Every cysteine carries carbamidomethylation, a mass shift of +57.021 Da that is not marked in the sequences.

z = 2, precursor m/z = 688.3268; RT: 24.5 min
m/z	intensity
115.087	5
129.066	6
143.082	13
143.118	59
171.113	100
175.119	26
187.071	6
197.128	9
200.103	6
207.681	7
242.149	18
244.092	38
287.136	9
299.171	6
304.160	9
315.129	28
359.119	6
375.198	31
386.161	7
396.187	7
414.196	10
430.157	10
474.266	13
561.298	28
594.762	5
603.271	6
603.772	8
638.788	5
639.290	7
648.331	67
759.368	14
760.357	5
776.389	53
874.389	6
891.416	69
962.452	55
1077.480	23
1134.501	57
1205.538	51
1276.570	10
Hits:
#1 VAAGDADQSSVAER: secure
Modified residues: none; Molecular formula: C54H90N18O24; Calculated monoisotopic mass: 1374.6375 Da; Mass error: +1.1 ppm; Matched intensity: 97%; Backbone bonds with an ion: 13 of 13; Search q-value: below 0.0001; Organism: Amycolatopsis mediterranei; Neutral mass: 1374.639 Da; Order not shown by the fragments: none
Fragment assignments: 175.119 is y1, 304.160 is y2, 375.198 is y3, 474.266 is y4, 561.298 is y5, 648.331 is y6, 776.389 is y7, 891.416 is y8, 962.452 is y9, 1077.480 is y10, 1134.501 is y11, 1205.538 is y12, 603.271 is y12^2+, 1276.570 is y13, 638.788 is y13^2+, 171.113 is b2, 242.149 is b3, 299.171 is b4, 414.196 is b5, 287.136 is y2-NH3, 759.368 is y7-NH3, 874.389 is y8-NH3, 594.762 is y12-NH3^2+, 396.187 is b5-H2O, 143.118 is a2, 115.087 is int. AA-CO, 129.066 is int. AG, 143.082 is int. AA, 187.071 is int. DA, 200.103 is int. AAG, 244.092 is int. DQ, 315.129 is int. ADQ, 359.119 is int. GDAD, 430.157 is int. DADQ, 603.772 is y12^2+ M+1, 639.290 is y13^2+ M+1

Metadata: Sample from Amycolatopsis mediterranei S699. Experimental condition: material: cells. Digestion enzyme: trypsin. Instrument used: Q Exactive.